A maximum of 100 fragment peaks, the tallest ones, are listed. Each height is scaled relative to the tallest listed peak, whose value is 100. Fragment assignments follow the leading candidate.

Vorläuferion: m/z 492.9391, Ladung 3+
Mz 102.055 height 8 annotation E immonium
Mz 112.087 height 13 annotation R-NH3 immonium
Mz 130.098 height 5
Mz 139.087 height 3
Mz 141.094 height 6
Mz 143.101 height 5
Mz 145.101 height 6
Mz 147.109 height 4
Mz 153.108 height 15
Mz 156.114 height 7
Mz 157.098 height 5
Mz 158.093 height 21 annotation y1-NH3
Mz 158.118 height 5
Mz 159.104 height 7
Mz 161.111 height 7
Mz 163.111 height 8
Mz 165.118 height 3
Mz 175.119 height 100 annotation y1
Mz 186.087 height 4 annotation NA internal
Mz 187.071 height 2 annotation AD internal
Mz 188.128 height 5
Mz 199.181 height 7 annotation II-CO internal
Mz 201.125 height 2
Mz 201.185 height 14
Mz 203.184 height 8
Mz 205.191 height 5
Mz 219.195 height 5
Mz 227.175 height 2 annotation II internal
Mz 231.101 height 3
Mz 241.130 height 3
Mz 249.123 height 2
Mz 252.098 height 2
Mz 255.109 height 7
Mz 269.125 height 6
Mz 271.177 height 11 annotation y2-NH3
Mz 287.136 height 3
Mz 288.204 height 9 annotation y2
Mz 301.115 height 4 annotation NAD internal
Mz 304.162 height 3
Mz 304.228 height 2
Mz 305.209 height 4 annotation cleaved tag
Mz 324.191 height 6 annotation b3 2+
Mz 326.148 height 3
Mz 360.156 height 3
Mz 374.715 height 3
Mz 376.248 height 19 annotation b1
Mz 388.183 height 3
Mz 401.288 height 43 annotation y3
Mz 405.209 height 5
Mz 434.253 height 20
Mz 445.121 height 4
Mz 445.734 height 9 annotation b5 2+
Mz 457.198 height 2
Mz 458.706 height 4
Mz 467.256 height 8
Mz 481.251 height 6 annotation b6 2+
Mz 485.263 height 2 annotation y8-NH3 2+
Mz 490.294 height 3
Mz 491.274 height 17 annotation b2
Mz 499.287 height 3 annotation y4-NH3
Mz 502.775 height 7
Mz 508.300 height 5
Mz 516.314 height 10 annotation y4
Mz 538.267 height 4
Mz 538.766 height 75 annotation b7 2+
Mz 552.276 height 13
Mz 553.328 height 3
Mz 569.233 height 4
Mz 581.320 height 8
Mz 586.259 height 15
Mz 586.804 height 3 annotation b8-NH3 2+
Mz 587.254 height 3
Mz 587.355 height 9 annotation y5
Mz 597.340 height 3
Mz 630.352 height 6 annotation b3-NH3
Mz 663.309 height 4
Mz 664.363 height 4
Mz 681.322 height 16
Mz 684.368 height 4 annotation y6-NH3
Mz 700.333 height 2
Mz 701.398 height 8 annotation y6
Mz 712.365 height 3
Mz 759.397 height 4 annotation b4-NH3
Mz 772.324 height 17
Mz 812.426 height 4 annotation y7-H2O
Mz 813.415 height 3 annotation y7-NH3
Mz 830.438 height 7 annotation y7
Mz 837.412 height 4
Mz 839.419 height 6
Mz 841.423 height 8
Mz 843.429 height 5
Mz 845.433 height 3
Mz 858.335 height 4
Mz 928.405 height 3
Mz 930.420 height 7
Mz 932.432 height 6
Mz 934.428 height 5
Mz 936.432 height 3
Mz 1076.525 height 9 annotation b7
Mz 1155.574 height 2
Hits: {"(itraq8)-ADRENADIIR": "99%"}
Mods: an iTRAQ 8-plex tag on the N-terminus
Calculated mass: 1475.7999 Da
Precursor mass error: -3.0 ppm
Matched intensity: 53%
From protein: ATPase family AAA domain-containing protein 3A (Atad3a, Q3KRE0)
Neutral mass: 1475.795 Da
Residues whose order the peaks leave open: none

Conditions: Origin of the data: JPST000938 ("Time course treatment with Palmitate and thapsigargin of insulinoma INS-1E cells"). The sample is from Rattus rattus. The sample: material: INS-1E insulinoma cells; strain: INS-1E. Proteins were cut into peptides with trypsin. Instrument: LTQ Orbitrap Velos; fragmentation: HCD.